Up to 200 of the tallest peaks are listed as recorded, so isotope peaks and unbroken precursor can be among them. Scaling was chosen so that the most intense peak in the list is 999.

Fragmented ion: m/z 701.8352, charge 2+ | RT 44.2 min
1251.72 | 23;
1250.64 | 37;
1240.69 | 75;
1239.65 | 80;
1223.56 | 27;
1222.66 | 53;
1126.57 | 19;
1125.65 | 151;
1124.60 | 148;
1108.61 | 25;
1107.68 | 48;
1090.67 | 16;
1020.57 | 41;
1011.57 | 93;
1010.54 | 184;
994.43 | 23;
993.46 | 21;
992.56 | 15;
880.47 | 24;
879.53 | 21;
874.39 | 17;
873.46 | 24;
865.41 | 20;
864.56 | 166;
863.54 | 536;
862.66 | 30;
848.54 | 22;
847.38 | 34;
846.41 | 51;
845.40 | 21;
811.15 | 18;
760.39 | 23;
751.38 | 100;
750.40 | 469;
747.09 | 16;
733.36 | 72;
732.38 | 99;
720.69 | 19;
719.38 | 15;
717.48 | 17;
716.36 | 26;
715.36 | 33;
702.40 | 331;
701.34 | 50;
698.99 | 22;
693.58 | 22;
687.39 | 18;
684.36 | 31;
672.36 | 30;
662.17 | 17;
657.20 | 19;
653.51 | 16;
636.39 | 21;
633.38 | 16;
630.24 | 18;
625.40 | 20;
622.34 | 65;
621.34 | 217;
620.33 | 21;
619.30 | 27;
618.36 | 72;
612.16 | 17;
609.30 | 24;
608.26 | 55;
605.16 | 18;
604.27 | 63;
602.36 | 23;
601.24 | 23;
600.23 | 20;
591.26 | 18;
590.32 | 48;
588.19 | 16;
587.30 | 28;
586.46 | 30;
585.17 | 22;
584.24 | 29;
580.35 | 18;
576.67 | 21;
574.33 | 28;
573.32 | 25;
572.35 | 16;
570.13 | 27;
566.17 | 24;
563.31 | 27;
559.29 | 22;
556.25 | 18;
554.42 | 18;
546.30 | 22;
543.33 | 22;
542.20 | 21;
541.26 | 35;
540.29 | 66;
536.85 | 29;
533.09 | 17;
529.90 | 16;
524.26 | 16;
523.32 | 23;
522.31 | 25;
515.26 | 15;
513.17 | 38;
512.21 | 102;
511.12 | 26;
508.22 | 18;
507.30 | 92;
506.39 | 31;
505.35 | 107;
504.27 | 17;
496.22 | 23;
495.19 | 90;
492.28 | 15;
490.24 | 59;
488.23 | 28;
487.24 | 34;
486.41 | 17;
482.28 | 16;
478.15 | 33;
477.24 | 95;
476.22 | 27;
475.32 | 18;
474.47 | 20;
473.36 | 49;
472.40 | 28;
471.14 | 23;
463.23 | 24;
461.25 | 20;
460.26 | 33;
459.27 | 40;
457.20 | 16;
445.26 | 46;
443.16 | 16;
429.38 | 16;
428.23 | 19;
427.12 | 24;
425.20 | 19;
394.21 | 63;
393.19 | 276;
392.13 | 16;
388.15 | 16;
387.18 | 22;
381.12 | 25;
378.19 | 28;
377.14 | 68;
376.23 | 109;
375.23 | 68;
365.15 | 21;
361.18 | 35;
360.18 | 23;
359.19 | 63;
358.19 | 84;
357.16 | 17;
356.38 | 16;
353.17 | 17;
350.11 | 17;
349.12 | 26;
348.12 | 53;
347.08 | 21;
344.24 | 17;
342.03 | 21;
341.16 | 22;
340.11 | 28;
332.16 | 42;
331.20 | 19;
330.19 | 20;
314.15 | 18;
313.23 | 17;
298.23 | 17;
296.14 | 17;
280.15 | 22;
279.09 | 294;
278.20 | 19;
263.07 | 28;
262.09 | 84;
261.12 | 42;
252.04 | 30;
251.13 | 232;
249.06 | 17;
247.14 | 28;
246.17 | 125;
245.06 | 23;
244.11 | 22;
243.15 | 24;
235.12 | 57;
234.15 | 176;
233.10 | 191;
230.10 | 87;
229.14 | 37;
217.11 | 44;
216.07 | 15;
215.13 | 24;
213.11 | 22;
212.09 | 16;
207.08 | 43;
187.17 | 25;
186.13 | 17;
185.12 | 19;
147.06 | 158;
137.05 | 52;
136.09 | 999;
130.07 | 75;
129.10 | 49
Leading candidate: YDNFLENNFVK
Conf.: firm
Alternatives: none
Modifications: none
Molecular formula: C65H91N15O20
Precursor mass error: -0.5 ppm
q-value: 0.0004
From protein: Extracellular solute-binding protein family 1 (Ccel_2112, B8I424)
Position in protein: 409-419
Protein's organism: Ruminiclostridium cellulolyticum
Stretches of unproven order: N8-F9
Assigned peaks: 129.10 [y1-H2O], 130.07 [y1-NH3], 147.06 [y1], 229.14 [y2-NH3], 246.17 [y2], 251.13 [a2], 261.12 [b2-H2O], 262.09 [b2-NH3], 279.09 [b2], 365.15 [a3], 393.19 [b3 or y3], 490.24 [y4-NH3], 507.30 [y4], 508.22 [y4 13C], 512.21 [a4], 522.31 [b4-H2O], 540.29 [b4], 604.27 [y5-NH3], 605.16 [y5-NH3 13C], 621.34 [y5], 622.34 [y5 13C], 732.38 [y6-H2O], 750.40 [y6], 751.38 [y6 13C], 846.41 [y7-NH3], 847.38 [y7-NH3 13C], 863.54 [y7], 864.56 [y7 13C], 1010.54 [y8], 1011.57 [y8 13C], 1124.60 [y9], 1239.65 [y10], 1240.69 [y10 13C]

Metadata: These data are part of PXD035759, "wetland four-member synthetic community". Conditions of this sample: organism: Ruminiclostridium cellulolyticum + Desulfovibrio vulgaris + Methanospirillum hungatei + Methanosaeta concilii; strain: H10 + Hildenborough + JF-1 + GP6; material: cells (quad-culture cell pellet); medium: modified VM medium with 10 g/L cellulose. Digest: trypsin. MS instrument: LTQ Orbitrap Elite | fragmentation: HCD. Expect fragment mass errors of up to 0.5 m/z.